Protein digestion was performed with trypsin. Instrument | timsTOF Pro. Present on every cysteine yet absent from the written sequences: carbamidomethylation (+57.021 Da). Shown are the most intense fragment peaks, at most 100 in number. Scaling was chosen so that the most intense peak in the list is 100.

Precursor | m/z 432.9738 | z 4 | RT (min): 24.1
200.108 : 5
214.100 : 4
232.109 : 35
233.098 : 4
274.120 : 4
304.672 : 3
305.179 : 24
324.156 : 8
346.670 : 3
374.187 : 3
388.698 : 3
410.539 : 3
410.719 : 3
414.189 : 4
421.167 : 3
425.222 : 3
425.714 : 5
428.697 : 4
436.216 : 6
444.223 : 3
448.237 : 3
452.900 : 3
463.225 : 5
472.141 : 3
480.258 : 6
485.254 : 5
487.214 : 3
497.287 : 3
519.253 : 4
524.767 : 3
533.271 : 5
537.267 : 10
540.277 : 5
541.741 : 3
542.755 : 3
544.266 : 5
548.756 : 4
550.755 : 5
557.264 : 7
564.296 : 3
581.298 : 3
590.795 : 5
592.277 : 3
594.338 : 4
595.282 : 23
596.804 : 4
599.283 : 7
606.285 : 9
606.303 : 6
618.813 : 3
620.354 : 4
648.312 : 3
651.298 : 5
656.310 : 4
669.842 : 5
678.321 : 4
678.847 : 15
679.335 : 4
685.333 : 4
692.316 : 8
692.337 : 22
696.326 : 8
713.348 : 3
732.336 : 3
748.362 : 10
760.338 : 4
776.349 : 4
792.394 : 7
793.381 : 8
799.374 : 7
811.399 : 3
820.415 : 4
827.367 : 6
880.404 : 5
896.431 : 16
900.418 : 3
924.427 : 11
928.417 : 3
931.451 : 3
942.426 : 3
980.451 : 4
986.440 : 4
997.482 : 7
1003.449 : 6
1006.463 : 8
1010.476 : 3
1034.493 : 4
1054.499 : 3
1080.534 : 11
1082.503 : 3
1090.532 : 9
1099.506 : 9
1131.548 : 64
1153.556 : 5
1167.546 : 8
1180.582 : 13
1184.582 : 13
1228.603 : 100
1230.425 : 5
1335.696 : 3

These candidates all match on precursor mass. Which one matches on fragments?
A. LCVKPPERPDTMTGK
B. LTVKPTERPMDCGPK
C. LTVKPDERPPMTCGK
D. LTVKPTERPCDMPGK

A: LCVKPPERPDTMTGK. b and y ions matched in the spectrum: 10 for A, 0 for B, 0 for C and 0 for D.

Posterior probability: 0.99
Assignments: {"b2": 274.12, "y3": 305.18, "internal PPE": 324.16, "y4": 436.22, "y8-H2O(2+)": 444.22, "y12(3+)": 452.90, "internal CVKP": 485.25, "y5-H2O": 519.25, "y5": 537.27, "y10-H2O(2+)": 557.26, "b5-NH3": 581.30, "internal PERPD": 595.28, "b10(2+)": 596.80, "y11-NH3(2+)": 606.29, "y12-H2O(2+)": 669.84, "y12(2+)": 678.85, "internal PPERPD": 692.34, "internal PERPDT": 696.33, "y7-NH3": 732.34, "y9": 1034.49, "y10": 1131.55, "y11": 1228.60}